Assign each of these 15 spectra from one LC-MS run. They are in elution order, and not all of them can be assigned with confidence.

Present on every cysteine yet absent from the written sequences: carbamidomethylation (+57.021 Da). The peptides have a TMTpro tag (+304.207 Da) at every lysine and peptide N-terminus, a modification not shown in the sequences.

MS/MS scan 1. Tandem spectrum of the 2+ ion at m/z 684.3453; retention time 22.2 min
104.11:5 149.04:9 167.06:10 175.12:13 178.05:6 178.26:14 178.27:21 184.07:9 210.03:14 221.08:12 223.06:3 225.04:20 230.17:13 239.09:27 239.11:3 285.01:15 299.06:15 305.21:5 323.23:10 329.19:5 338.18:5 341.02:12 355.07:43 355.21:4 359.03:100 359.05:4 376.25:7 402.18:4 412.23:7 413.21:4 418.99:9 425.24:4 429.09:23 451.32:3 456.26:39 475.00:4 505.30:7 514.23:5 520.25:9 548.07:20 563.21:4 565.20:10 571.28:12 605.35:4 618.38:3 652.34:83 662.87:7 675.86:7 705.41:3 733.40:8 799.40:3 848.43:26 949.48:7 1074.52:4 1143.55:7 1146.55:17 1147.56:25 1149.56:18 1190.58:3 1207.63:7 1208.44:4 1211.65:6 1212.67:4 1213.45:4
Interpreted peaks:
- 175.12: y1 +R
- 520.25: y4 +TPM[Oxidation]
- 376.25: b1 +A
- 505.30: b2 +E
- 618.38: b3 +L
- 733.40: b4 +D
- 848.43: b5 +D
- 949.48: b6 +T
- 355.21: y3-CH4SO
- 402.18: y3-NH3
- 456.26: y4-CH4SO
- 571.28: y5-CH4SO
- 799.40: y7-CH4SO
- 705.41: a4
- 652.34: prec-CH4SO(2+)
- 305.21: cleaved tag
ID: AELDDTPM[Oxidation]R (confidence 0.90)
Elemental formula: C50[13C]7H95N13[15N]2O21S
Calculated monoisotopic mass: 1366.6723 Da
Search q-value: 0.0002
Organism: Mus musculus

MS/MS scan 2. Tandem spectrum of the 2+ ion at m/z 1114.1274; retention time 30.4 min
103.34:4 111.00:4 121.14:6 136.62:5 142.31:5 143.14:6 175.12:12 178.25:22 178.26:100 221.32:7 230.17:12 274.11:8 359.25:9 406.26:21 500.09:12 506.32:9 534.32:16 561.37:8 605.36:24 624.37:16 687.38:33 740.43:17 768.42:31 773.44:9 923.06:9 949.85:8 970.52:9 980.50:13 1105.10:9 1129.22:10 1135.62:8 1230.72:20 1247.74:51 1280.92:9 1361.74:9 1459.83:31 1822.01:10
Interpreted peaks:
- 175.12: y1 +R
- 687.38: y7
- 1247.74: y9 +QK
- 624.37: y9(2+)
- 1459.83: y11 +PD
- 1822.01: y14 +QAY
- 406.26: b1 +T
- 534.32: b2 +Q
- 605.36: b3 +A
- 768.42: b4 +Y
- 980.50: b6 +PD
- 970.52: b13(2+)
- 1230.72: y9-NH3
- 506.32: a2
- 740.43: a4
- 1105.10: prec-H2O(2+)
- 561.37: internal QK
ID: TQAYPDQKPGTSGLR (confidence 0.99)
Elemental formula: C85[13C]14H161N23[15N]4O30
Calculated monoisotopic mass: 2226.2254 Da
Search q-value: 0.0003
Organism: Mus musculus

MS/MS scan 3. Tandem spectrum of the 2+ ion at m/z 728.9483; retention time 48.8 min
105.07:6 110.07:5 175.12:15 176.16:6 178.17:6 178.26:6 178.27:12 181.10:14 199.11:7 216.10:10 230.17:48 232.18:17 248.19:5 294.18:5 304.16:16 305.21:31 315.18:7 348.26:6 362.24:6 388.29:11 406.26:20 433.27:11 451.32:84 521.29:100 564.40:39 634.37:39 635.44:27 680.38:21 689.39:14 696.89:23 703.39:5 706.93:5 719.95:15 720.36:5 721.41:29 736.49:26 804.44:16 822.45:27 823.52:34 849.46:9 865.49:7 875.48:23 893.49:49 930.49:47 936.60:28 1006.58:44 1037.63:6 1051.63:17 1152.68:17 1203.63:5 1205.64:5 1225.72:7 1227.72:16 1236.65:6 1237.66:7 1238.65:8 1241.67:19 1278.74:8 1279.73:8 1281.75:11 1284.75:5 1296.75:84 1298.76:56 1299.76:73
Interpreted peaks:
- 451.32: y1 +K
- 564.40: y2 +L
- 635.44: y3 +A
- 736.49: y4 +T
- 823.52: y5 +S
- 936.60: y6 +I
- 1051.63: y7 +D
- 406.26: b1 +T
- 521.29: b2 +D
- 634.37: b3 +I
- 721.41: b4 +S
- 822.45: b5 +T
- 893.49: b6 +A
- 1006.58: b7 +L
- 703.39: b4-H2O
- 804.44: b5-H2O
- 875.48: b6-H2O
- 865.49: a6
- 719.95: prec-H2O(2+)
- 305.21: cleaved tag
ID: TDISTALK (confidence 0.98)
Elemental formula: C52[13C]14H115N11[15N]4O20
Calculated monoisotopic mass: 1455.8794 Da
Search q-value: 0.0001

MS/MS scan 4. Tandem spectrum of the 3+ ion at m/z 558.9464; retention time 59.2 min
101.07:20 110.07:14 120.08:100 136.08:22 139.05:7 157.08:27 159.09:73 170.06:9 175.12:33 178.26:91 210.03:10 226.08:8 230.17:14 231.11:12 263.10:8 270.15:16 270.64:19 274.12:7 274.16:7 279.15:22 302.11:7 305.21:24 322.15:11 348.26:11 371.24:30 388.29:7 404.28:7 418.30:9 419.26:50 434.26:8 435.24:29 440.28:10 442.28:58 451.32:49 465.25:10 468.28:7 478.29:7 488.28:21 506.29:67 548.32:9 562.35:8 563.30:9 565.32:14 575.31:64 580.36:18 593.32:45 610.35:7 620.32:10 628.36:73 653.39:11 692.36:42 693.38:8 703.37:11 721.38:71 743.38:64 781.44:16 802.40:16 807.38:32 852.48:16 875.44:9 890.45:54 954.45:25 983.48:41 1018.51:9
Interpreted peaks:
- 175.12: y1 +R
- 322.15: y2 +M[Oxidation]
- 435.24: y3 +L
- 692.36: y5 +WA
- 807.38: y6 +D
- 954.45: y7 +F
- 419.26: b1 +N
- 506.29: b2 +S
- 593.32: b3 +S
- 721.38: b4 +Q
- 983.48: b6 +FD
- 371.24: y3-CH4SO
- 442.28: y4-CH4SO
- 628.36: y5-CH4SO
- 743.38: y6-CH4SO
- 890.45: y7-CH4SO
- 1018.51: y8-CH4SO
- 488.28: b2-H2O
- 575.31: b3-H2O
- 703.37: b4-H2O
- 478.29: a2
- 565.32: a3
- 693.38: a4
- 263.10: internal FD
- 274.12: internal DW-CO
- 302.11: internal DW
- 101.07: imm(Q)
- 120.08: imm(F)
- 159.09: imm(W)
- 305.21: cleaved tag
ID: NSSQFDWALM[Oxidation]R (confidence 0.99)
Elemental formula: C67[13C]7H112N18[15N]2O22S
Calculated monoisotopic mass: 1673.8156 Da
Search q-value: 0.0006
Organism: Mus musculus

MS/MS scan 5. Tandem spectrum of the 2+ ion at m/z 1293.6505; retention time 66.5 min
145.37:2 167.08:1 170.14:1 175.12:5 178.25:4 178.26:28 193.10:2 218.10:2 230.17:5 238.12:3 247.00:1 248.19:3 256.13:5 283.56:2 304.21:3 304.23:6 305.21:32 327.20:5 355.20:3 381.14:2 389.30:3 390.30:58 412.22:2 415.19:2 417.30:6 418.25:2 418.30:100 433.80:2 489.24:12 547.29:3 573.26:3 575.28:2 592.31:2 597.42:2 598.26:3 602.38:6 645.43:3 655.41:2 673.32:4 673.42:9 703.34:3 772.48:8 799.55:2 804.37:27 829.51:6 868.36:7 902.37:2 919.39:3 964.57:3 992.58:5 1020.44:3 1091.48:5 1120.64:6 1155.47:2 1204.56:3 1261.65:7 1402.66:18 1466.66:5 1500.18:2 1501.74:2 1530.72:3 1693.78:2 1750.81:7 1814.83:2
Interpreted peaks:
- 175.12: y1 +R
- 868.36: y7
- 1155.47: y10 +ATD
- 1466.66: y13 +PTL
- 1814.83: y16 +GYQ
- 418.30: b1 +I
- 602.38: b3 +PS
- 673.42: b4 +A
- 772.48: b5 +V
- 829.51: b6 +G
- 992.58: b7 +Y
- 1120.64: b8 +Q
- 415.19: y3-NH3
- 804.37: y7-CH4SO
- 919.39: y8-CH4SO
- 1020.44: y9-CH4SO
- 1091.48: y10-CH4SO
- 1204.56: y11-CH4SO
- 1402.66: y13-CH4SO
- 1530.72: y14-CH4SO
- 1693.78: y15-CH4SO
- 1750.81: y16-CH4SO
- 655.41: b4-H2O
- 390.30: a1
- 645.43: a4
- 964.57: a7
- 1261.65: prec-CH4SO(2+)
- 238.12: internal PSA-H2O
- 256.13: internal PSA
- 355.20: internal PSAV
- 412.22: internal PSAVG
- 575.28: internal PSAVGY
- 305.21: cleaved tag
ID: IPSAVGYQPTLATDM[Oxidation]GTMQER (confidence 0.55) or IPSAVGYQPTLATDMGTM[Oxidation]QER (confidence 0.45)
Localization is not certain.
Organism: Mus musculus

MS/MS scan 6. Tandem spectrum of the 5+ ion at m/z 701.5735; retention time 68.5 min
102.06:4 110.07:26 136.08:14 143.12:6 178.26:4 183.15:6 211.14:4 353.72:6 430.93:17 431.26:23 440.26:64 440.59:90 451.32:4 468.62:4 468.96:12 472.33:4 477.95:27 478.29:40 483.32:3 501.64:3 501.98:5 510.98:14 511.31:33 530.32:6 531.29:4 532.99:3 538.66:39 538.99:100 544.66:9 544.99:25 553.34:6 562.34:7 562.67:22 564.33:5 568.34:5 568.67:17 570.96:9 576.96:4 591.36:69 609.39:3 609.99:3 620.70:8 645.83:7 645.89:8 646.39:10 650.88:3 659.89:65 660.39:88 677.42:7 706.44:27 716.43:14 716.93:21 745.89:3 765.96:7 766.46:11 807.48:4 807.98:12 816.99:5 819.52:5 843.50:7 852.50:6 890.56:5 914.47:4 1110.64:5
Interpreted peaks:
- 472.33: y4
- 609.39: y5 +H
- 706.44: y6 +P
- 353.72: y6(2+)
- 819.52: y7 +L
- 890.56: y8 +A
- 1110.64: y10 +GY
- 564.33: b3 +TTG
- 677.42: b4 +I
- 102.06: imm(E)
- 110.07: imm(H)
- 136.08: imm(Y)
ID: TTGIVM[Oxidation]DSGDGVTHTVPIYEGYALPHAILR (confidence 0.90)
Elemental formula: C150[13C]7H248N38[15N]2O48S
Calculated monoisotopic mass: 3502.8091 Da
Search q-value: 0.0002

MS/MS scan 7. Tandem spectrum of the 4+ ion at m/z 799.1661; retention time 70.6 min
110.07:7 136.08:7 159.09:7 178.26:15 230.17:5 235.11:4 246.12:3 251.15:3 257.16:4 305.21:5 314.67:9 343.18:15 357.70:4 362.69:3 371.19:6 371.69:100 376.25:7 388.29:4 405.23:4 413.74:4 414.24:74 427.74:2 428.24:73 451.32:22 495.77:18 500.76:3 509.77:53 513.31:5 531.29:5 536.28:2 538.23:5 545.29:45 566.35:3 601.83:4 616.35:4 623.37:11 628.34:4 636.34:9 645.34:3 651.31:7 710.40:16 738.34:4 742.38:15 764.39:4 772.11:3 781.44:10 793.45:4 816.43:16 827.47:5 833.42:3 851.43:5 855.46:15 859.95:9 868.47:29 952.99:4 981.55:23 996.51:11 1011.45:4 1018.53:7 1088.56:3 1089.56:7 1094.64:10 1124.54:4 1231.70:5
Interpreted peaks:
- 451.32: y1 +K
- 566.35: y2 +D
- 623.37: y3 +G
- 710.40: y4 +S
- 781.44: y5 +A
- 868.47: y6 +S
- 981.55: y7 +L
- 1094.64: y8 +L
- 1231.70: y9 +H
- 616.35: y9(2+)
- 816.43: y13(2+)
- 859.95: y14(2+) +S
- 952.99: y15(2+) +W
- 996.51: y16(2+) +S
- 1088.56: y18(2+) +AI
- 376.25: b1 +A
- 513.31: b2 +H
- 257.16: b2(2+)
- 628.34: b3 +D
- 314.67: b3(2+)
- 343.18: b4(2+) +G
- 742.38: b5 +G
- 371.69: b5(2+)
- 855.46: b6 +I
- 428.24: b6(2+)
- 1018.53: b7 +Y
- 509.77: b7(2+)
- 1089.56: b8 +A
- 545.29: b8(2+)
- 601.83: b9(2+) +I
- 645.34: b10(2+) +S
- 362.69: b5-H2O(2+)
- 500.76: b7-H2O(2+)
- 536.28: b8-H2O(2+)
- 636.34: b10-H2O(2+)
- 827.47: a6
- 235.11: internal YA
- 251.15: internal HL
- 538.23: internal PDSTH
- 651.31: internal PDSTHL
- 110.07: imm(H)
- 136.08: imm(Y)
- 159.09: imm(W)
- 305.21: cleaved tag
ID: AHDGGIYAISWSPDSTHLLSASGDK (confidence 0.99)
Elemental formula: C129[13C]14H219N33[15N]4O45
Calculated monoisotopic mass: 3192.6337 Da
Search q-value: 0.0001
Organism: Mus musculus

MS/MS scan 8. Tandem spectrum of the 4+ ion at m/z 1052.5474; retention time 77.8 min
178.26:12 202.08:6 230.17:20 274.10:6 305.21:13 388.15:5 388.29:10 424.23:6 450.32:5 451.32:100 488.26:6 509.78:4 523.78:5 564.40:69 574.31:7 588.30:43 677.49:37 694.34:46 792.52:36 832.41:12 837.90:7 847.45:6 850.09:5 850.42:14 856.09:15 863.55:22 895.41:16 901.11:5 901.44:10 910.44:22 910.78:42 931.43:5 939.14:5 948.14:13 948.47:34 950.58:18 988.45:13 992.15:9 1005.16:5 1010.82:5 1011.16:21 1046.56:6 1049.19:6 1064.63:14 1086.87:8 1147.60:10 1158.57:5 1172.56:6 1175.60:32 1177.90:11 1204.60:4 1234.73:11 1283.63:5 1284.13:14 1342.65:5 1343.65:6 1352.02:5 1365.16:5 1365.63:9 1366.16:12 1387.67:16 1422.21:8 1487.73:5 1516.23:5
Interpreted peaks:
- 451.32: y1 +K
- 564.40: y2 +L
- 677.49: y3 +L
- 792.52: y4 +D
- 863.55: y5 +A
- 950.58: y6 +S
- 1064.63: y7 +N
- 1234.73: y9 +GL
- 847.45: b4
- 424.23: b4(2+)
- 488.26: b5(2+) +Q
- 1046.56: b6 +A
- 523.78: b6(2+)
- 1175.60: b7 +E
- 588.30: b7(2+)
- 1387.67: b9 +PD
- 694.34: b9(2+)
- 837.90: b12(2+) +GTE
- 895.41: b13(2+) +D
- 988.45: b15(2+) +AD
- 1204.60: b16(2+) +K
- 832.41: b17(3+) +S
- 1283.63: b18(2+) +A
- 856.09: b18(3+)
- 1365.16: b19(2+) +Y
- 910.44: b19(3+)
- 948.14: b20(3+) +L
- 1010.82: b22(3+) +MG
- 1158.57: b7-NH3
- 1147.60: a7
- 202.08: internal NS
- 274.10: internal DGT
- 388.15: internal NSAD
- 305.21: cleaved tag
- 910.78: b19(3+) M+1
- 948.47: b20(3+) M+1
- 1284.13: b18(2+) M+1
ID: QREEQAEPDGTEDADKSAYLMGLNSADLLK (confidence 0.99)
Elemental formula: C161[13C]21H295N41[15N]6O63S
Calculated monoisotopic mass: 4206.1572 Da
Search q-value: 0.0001
Organism: Mus musculus

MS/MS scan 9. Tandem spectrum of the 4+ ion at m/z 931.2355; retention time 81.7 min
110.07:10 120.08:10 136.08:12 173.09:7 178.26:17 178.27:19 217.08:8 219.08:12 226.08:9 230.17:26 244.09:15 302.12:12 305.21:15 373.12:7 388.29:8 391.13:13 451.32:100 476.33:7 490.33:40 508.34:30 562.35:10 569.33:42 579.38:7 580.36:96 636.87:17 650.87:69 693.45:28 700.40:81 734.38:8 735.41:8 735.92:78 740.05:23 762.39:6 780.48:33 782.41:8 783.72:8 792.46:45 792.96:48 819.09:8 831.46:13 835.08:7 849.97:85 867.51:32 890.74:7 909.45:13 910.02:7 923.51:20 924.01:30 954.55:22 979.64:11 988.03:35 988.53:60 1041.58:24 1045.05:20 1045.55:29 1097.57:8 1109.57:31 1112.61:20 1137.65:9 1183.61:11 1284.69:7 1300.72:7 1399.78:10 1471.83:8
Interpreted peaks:
- 451.32: y1 +K
- 580.36: y2 +E
- 693.45: y3 +L
- 780.48: y4 +S
- 867.51: y5 +S
- 954.55: y6 +S
- 1041.58: y7 +S
- 1112.61: y8 +A
- 1284.69: y10 +TA
- 979.64: b3 +EKL
- 490.33: b3(2+)
- 562.35: y2-H2O
- 373.12: internal NEM[Oxidation]-H2O
- 391.13: internal NEM[Oxidation]
- 120.08: imm(F)
- 136.08: imm(Y)
- 305.21: cleaved tag
ID: EKLCYVALDFENEM[Oxidation]ATAASSSSLEK (confidence 0.90)
Elemental formula: C143[13C]21H264N32[15N]6O54S2
Calculated monoisotopic mass: 3720.9048 Da
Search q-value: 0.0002

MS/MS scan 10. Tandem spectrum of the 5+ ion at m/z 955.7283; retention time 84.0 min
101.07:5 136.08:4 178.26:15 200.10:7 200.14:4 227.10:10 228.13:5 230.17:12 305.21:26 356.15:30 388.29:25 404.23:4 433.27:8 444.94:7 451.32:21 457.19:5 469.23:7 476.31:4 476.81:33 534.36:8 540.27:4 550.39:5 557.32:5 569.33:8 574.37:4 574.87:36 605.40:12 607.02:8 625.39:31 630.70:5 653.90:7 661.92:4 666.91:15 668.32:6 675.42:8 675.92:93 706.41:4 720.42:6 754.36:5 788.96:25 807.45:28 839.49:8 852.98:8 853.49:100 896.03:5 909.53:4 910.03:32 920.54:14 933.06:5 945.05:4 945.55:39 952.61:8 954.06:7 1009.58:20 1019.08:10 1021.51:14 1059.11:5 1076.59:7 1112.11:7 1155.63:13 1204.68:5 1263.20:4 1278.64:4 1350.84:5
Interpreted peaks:
- 451.32: y1 +K
- 433.27: b1 +Q
- 952.61: b3 +SK
- 476.81: b3(2+)
- 574.87: b5(2+) +PV
- 625.39: b6(2+) +T
- 675.92: b7(2+) +T
- 788.96: b9(2+) +PE
- 853.49: b10(2+) +E
- 910.03: b11(2+) +I
- 945.55: b12(2+) +A
- 1009.58: b13(2+) +Q
- 1059.11: b14(2+) +V
- 534.36: y2-CH4SO
- 605.40: y3-CH4SO
- 720.42: y4-CH4SO
- 807.45: y5-CH4SO
- 920.54: y6-CH4SO
- 1204.68: y9-CH4SO
- 666.91: b7-H2O(2+)
- 200.10: internal AQ
- 200.14: internal QV-CO
- 227.10: internal PE
- 228.13: internal QV
- 356.15: internal PEE
- 457.19: internal TPEE
- 469.23: internal PEEI
- 540.27: internal PEEIA
- 668.32: internal PEEIAQ
- 101.07: imm(Q)
- 305.21: cleaved tag
ID: QSKPVTTPEEIAQVATISANGDKDIGNIISDAM[Oxidation]K (confidence 0.90)
Elemental formula: C182[13C]28H353N45[15N]8O68S
Calculated monoisotopic mass: 4773.6216 Da
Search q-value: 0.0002
Organism: Mus musculus

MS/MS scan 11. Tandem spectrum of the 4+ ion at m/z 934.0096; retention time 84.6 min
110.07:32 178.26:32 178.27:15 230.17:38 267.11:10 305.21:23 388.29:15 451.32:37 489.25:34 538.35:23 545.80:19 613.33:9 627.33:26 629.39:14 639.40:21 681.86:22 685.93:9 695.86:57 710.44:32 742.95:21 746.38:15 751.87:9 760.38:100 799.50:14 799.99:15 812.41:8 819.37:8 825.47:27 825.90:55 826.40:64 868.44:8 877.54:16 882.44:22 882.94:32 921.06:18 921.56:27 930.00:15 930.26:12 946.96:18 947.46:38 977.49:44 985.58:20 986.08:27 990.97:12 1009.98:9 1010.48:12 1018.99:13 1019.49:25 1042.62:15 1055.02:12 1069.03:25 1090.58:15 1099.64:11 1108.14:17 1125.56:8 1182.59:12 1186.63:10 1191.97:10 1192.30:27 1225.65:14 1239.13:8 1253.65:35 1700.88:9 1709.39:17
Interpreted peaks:
- 451.32: y1 +K
- 538.35: y2 +S
- 639.40: y3 +T
- 710.44: y4 +A
- 825.47: y5 +D
- 629.39: y6(2+) +K
- 685.93: y7(2+) +L
- 742.95: y8(2+) +N
- 799.50: y9(2+) +I
- 877.54: y11(2+) +GV
- 921.06: y12(2+) +S
- 985.58: y13(2+) +E
- 977.49: b6
- 489.25: b6(2+)
- 1090.58: b7 +L
- 545.80: b7(2+)
- 1253.65: b8 +Y
- 627.33: b8(2+)
- 695.86: b9(2+) +H
- 760.38: b10(2+) +E
- 825.90: b11(2+) +M
- 882.44: b12(2+) +I
- 946.96: b13(2+) +E
- 1018.99: b15(2+) +SG
- 751.87: b10-NH3(2+)
- 1009.98: b15-H2O(2+)
- 1010.48: b15-NH3(2+)
- 1225.65: a8
- 267.11: internal HE
- 110.07: imm(H)
- 305.21: cleaved tag
- 799.99: y9(2+) M+1
- 826.40: b11(2+) M+1
- 882.94: b12(2+) M+1
- 921.56: y12(2+) M+1
- 947.46: b13(2+) M+1
- 986.08: y13(2+) M+1
- 1019.49: b15(2+) M+1
ID: TREGNDLYHEMIESGVINLKDATSK (confidence 0.99)
Elemental formula: C143[13C]21H269N37[15N]6O52S
Calculated monoisotopic mass: 3731.9974 Da
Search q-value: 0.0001
Organism: Mus musculus

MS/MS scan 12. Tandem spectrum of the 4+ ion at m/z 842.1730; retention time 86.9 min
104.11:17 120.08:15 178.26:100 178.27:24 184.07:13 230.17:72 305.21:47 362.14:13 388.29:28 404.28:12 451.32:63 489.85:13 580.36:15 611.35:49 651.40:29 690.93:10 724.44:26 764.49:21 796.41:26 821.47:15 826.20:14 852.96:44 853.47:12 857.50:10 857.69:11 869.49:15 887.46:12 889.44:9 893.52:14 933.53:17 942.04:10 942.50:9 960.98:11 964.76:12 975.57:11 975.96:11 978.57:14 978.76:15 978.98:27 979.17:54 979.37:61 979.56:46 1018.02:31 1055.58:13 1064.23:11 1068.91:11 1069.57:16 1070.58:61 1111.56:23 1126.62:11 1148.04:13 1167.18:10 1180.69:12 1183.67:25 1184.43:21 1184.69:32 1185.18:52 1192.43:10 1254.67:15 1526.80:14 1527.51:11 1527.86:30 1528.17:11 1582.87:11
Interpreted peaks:
- 451.32: y1 +K
- 611.35: y2 +C
- 724.44: y3 +L
- 933.53: b7
- 796.41: b13(2+)
- 852.96: b14(2+) +L
- 960.98: b16(2+) +SE
- 1018.02: b17(2+) +N
- 887.46: b15-H2O(2+)
- 120.08: imm(F)
- 305.21: cleaved tag
ID: SSAAQAIHPGYGFLSENMEFAELCK (confidence 0.90)
Elemental formula: C137[13C]14H231N33[15N]4O45S2
Calculated monoisotopic mass: 3364.6717 Da
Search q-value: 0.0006
Organism: Mus musculus

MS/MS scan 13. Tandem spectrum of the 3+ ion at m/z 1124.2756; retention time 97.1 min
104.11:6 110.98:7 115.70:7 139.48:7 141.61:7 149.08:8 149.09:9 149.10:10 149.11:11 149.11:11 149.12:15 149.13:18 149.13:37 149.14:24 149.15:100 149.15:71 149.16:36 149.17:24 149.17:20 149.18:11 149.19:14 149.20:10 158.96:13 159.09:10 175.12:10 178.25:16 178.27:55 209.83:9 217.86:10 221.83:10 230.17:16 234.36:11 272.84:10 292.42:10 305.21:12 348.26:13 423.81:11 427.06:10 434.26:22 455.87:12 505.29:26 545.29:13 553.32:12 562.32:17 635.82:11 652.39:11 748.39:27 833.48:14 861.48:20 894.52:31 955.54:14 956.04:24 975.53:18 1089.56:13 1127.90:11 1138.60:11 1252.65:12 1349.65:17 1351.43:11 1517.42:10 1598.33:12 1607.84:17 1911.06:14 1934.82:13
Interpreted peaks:
- 175.12: y1 +R
- 553.32: y4 +IQH
- 652.39: y5 +V
- 894.52: y7 +LE
- 1138.60: y9 +ED
- 955.54: y13(2+)
- 434.26: b1 +E
- 562.32: b2 +Q
- 748.39: b3 +W
- 861.48: b4 +L
- 975.53: b5 +N
- 1089.56: b6 +N
- 833.48: y11-H2O(2+)
- 545.29: b2-NH3
- 159.09: imm(W)
- 305.21: cleaved tag
- 956.04: y13(2+) M+1
ID: EQWLNNMQIPEKLEDLEVIQHR (confidence 0.99)
Elemental formula: C137[13C]14H242N36[15N]4O44S
Calculated monoisotopic mass: 3369.8000 Da
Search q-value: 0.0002
Organism: Mus musculus

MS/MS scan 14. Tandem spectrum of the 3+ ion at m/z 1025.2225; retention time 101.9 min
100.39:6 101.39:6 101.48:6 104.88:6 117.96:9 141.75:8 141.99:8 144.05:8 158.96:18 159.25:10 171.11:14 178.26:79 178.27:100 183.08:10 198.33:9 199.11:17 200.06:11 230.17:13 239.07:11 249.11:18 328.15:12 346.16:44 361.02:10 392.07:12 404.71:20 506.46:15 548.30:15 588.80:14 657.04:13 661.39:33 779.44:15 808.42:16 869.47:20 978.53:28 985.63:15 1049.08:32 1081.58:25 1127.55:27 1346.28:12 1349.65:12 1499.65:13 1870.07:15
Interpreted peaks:
- 249.11: y2 +TE
- 346.16: y3 +P
- 548.30: b2 +NE
- 661.39: b3 +I
- 808.42: b4 +M[Oxidation]
- 978.53: b6 +VA
- 869.47: b10(2+)
- 328.15: y3-H2O
ID: NEIM[Oxidation]VAPDKDYFLIVIQNPTE (confidence 0.90)
Elemental formula: C127[13C]14H223N27[15N]4O42S
Calculated monoisotopic mass: 3072.6339 Da
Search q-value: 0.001
Organism: Mus musculus

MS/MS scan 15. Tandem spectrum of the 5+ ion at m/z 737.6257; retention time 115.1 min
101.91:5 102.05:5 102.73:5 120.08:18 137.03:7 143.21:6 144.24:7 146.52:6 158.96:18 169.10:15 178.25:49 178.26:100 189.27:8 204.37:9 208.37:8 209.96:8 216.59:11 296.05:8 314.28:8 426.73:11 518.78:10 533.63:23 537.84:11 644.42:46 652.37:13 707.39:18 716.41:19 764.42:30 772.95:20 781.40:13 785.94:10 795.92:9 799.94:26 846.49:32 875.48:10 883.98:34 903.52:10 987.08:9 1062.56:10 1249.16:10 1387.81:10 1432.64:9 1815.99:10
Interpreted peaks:
- 537.84: y7(2+)
- 716.41: y10(2+) +DEL
- 772.95: y11(2+) +I
- 846.49: y12(2+) +F
- 652.37: b3 +AFE
- 781.40: b4 +E
- 707.39: b7(2+) +AEK
- 764.42: b8(2+) +N
- 799.94: b9(2+) +A
- 883.98: b11(2+) +PA
- 1249.16: b17(2+)
- 102.05: imm(E)
- 120.08: imm(F)
ID: AFEEAEKNAPAIIFIDELDAIAPKR (confidence 0.90)
Elemental formula: C150[13C]21H274N34[15N]6O48
Calculated monoisotopic mass: 3683.0756 Da
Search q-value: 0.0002
Organism: Mus musculus

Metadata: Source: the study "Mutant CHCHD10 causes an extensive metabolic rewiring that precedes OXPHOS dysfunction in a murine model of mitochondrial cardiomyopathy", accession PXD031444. Organism of origin: Mus musculus. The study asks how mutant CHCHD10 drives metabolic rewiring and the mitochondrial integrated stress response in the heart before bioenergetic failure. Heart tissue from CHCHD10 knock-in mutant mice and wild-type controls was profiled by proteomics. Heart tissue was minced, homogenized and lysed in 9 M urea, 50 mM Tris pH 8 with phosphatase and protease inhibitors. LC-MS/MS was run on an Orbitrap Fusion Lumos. Conditions of this sample: material: heart. The peptides result from digestion with trypsin. Instrument: Orbitrap Fusion Lumos (fragmentation by HCD).